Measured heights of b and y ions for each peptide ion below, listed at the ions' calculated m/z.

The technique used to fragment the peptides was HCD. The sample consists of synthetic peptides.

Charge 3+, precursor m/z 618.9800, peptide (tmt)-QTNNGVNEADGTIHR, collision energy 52
175.1190  880 y1
312.1779  300 y2
358.2288  1000 b1
425.2619  130 y3
459.2765  480 b2
526.3096  40 y4
573.3194  670 b3
583.3311  510 y5
687.3623  450 b4
698.3580  130 y6
744.3838  520 b5
769.3951  80 y7
843.4522  40 b6
898.4377  20 y8
957.4951  10 b7
1012.4807  30 y9

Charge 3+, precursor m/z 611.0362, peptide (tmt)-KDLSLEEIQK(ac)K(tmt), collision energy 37
273.6943  30 y2^2
337.2077  40 b4^2
337.7236  60 y3^2
376.2757  1000 y1
394.2656  30 y4^2
458.2711  50 b6^2
473.2921  200 b2
522.7924  40 b7^2
546.3813  590 y2
579.3344  30 b8^2
586.3762  170 b3
673.4082  370 b4
674.4398  510 y3
786.4922  160 b5
787.5239  190 y4
915.5349  170 b6
916.5665  100 y5
1044.5775  210 b7
1285.7201  20 b9

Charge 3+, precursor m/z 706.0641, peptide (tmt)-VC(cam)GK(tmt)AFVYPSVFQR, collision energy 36
175.1190  890 y1
303.1775  130 y2
329.2386  310 b1
450.2459  80 y3
452.2780  130 b4^2
487.7965  280 b5^2
489.2693  120 b2
546.2907  50 b3
549.3143  50 y4
561.3307  760 b6^2
610.8649  1000 b7^2
636.3464  130 y5
692.3966  980 b8^2
733.3992  800 y6
740.9230  60 b9^2
784.4390  430 b10^2
785.9508  100 y11^2
814.4615  110 y12^2
833.9732  180 b11^2
894.4769  400 y13^2
896.4625  500 y7
907.5074  50 b12^2
971.5367  230 b13^2
974.5858  50 b5
995.5309  280 y8
1121.6542  60 b6
1142.5994  210 y9
1213.6365  220 y10
1220.7225  100 b7
1383.7859  70 b8

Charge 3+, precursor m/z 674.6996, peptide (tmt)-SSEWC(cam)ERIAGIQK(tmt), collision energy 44
252.6708  30 y2^2
317.2022  330 b1
376.2757  650 y1
404.2343  240 b2
504.3343  530 y2
507.8347  120 y7^2
533.2769  1000 b3
572.3560  30 y8^2
582.7689  140 b7^2
617.4184  120 y3
674.4398  370 y4
703.3402  70 b10^2
719.3562  390 b4
745.4769  360 y5
759.8823  50 b11^2
858.5610  180 y6
879.3868  200 b5
1008.4294  120 b6

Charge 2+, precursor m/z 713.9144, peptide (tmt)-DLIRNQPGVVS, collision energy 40
205.1183  120 y2
345.1971  600 b1
421.2583  210 b5^2
458.2812  390 b2
485.2876  280 b6^2
533.8140  160 b7^2
562.3247  1000 b8^2
571.3653  420 b3
586.3195  20 y6
611.8589  470 b9^2
661.3931  110 b10^2
727.4664  50 b4
841.5093  130 b5
856.4636  50 y8
969.5679  120 b6
1066.6206  20 b7
1082.6317  260 y10
1123.6421  90 b8
1222.7106  40 b9

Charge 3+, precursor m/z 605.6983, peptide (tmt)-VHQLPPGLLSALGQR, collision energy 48
175.1190  260 y1
233.6524  140 b2^2
297.6817  400 b3^2
303.1775  20 y2
316.1797  20 y6^2
329.2386  830 b1
354.2237  50 b4^2
360.1990  100 y3
402.7501  20 b5^2
466.2975  1000 b2
473.2831  80 y4
506.3009  10 y10^2
544.3202  90 y5
554.8273  10 y11^2
594.3561  500 b3
631.3522  270 y6
707.4402  100 b4
744.4363  130 y7
857.5203  40 y8
914.5418  120 y9
1011.5945  150 y10
1108.6473  30 y11

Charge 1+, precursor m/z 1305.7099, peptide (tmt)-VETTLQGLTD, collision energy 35
235.0925  30 y2
329.2386  520 b1
458.2812  770 b2
559.3289  590 b3
660.3766  1000 b4
773.4606  410 b5
901.5192  340 b6
958.5406  330 b7
1071.6248  70 b8
1172.6724  20 b9

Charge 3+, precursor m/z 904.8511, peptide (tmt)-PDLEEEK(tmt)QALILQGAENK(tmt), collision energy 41
376.2757  410 y1
442.2499  1000 b2
490.3187  490 y2
555.3340  120 b3
619.3613  180 y3
650.3635  200 b7^2
684.3766  260 b4
690.3984  160 y4
714.3928  710 b8^2
747.4199  560 y5
749.9113  920 b9^2
806.4534  710 b10^2
813.4192  220 b5
862.9954  290 b11^2
875.4784  250 y6
886.0457  20 y12^2
919.5374  70 b12^2
942.4617  170 b6
988.5625  280 y7
1101.6465  110 y8
1214.7306  50 y9
1285.7677  50 y10
1299.7196  30 b7
1413.8263  20 y11
1427.7782  50 b8
1498.8153  30 b9
1611.8994  20 b10

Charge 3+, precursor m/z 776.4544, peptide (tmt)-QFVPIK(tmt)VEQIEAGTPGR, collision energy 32
120.0811  70 imm(F)
175.1190  330 y1
329.1932  200 y3
358.2288  430 b1
430.2408  40 y4
487.2623  100 y5
505.2972  410 b2
558.2994  350 y6
586.3838  350 b6^2
604.3656  670 b3
635.9180  270 b7^2
687.3420  180 y7
700.4393  350 b8^2
757.4304  200 y12^2
764.4686  380 b9^2
800.4261  160 y8
813.9725  20 y13^2
814.5024  90 b5
821.0106  230 b10^2
862.4988  1000 y14^2
885.5319  350 b11^2
912.0330  200 y15^2
921.0505  160 b12^2
928.4847  210 y9
949.5612  160 b13^2
985.5673  370 y16^2
1000.0851  260 b14^2
1057.5272  180 y10
1077.1222  180 b16^2
1156.5957  150 y11
1513.8535  20 y12
1723.9904  60 y14